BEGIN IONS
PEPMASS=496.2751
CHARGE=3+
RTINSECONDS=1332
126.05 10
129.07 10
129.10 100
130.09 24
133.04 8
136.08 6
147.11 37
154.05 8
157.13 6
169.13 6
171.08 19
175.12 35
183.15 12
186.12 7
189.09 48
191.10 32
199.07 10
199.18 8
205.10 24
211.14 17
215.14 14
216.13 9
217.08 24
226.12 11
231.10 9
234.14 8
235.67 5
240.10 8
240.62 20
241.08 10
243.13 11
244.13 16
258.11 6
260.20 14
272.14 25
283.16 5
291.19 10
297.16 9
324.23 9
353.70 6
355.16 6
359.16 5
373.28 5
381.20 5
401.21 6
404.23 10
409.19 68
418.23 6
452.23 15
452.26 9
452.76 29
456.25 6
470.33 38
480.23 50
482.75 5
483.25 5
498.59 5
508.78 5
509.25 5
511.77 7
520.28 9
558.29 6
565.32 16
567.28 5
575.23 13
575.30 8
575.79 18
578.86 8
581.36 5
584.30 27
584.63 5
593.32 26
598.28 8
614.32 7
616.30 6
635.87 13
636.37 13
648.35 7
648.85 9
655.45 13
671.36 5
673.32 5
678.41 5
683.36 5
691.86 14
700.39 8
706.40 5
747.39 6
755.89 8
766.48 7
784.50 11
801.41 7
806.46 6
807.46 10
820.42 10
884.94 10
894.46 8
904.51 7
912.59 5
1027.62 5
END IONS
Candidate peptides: {"SEDKDKEGKPLLK": "high, 99%"}
PTMs: none | Theoretical neutral mass: 1485.8039 Da | Explained intensity: 32% | Protein match: Elongation factor 2 (EEF2, P13639) | Protein positions: 325-337 | Taxon: Homo sapiens | Measured neutral mass: 1485.803 Da | Order not shown by the fragments: D3-K4, G8-K9
Ion assignments: y1 (147.11) | y2 (260.20) | y3 (373.28) | y4 (470.33) | y4++ (235.67) | y6 (655.45) | y7 (784.50) | y8 (912.59) | y9 (1027.62) | y11++ (635.87) | y12++ (700.39) | b2 (217.08) | b5 (575.23) | b9++ (509.25) | b11++ (614.32) | y1-H2O (129.10) | y1-NH3 (130.09) | y7-H2O (766.48) | b2-H2O (199.07) | a2 (189.09) | PLL internal (324.23) | DKD internal (359.16) | y11++ isotope (636.37)

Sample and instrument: Sample species: Homo sapiens. The sample: clinical group: histologically normal; time: fetal; material: liver; extract: basic reversed-phase peptide fractionation; method: basic reversed-phase fractionation, LTQ Orbitrap Elite; fraction: 08. For these spectra the fragmentation method was HCD.